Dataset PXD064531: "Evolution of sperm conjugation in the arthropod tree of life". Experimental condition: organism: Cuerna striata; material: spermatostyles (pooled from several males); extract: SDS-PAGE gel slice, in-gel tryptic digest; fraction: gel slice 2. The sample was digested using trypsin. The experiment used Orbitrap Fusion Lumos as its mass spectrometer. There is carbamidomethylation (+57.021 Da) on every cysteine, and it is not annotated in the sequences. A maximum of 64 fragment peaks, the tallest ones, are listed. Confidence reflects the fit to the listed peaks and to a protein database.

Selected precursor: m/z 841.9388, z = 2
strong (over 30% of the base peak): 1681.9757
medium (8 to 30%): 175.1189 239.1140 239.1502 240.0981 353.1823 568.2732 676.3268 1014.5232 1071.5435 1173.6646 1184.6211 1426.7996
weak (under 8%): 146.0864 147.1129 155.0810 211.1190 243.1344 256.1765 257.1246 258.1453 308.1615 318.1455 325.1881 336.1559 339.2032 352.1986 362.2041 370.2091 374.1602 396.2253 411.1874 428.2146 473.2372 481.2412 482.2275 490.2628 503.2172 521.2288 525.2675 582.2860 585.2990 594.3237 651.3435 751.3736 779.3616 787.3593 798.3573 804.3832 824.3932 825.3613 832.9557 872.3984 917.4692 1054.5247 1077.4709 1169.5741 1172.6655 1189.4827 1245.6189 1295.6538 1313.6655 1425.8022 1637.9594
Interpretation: QQLELGPLQGEQSQK (almost certain)
Formula: C71H119N21O26 | Theoretical neutral mass: 1681.8635 Da | Mass error: -0.3 ppm | Bond coverage: 11 of 14 | Order taken from the database: G10-E11, S13-Q14
Fragment assignments: y1 = 147.1129, b2-H2O = 239.1140, b2-NH3 = 240.0981, b2 = 257.1246, y2-NH3 = 258.1453, PLQ internal = 339.2032, b3-H2O = 352.1986, b3-NH3 = 353.1823, y3 = 362.2041, b3 = 370.2091, GPLQ internal = 396.2253, LQGE internal = 428.2146, y4-NH3 = 473.2372, b4-H2O = 481.2412, b4-NH3 = 482.2275, y4 = 490.2628, PLQGE internal = 525.2675, b5-H2O = 594.3237, b6-H2O = 651.3435, y6 = 676.3268, y7-NH3 = 787.3593, y7 = 804.3832, y8 = 917.4692, y9 = 1014.5232, y10-NH3 = 1054.5247, y10 = 1071.5435, y11 = 1184.6211, y12-H2O = 1295.6538, y12 = 1313.6655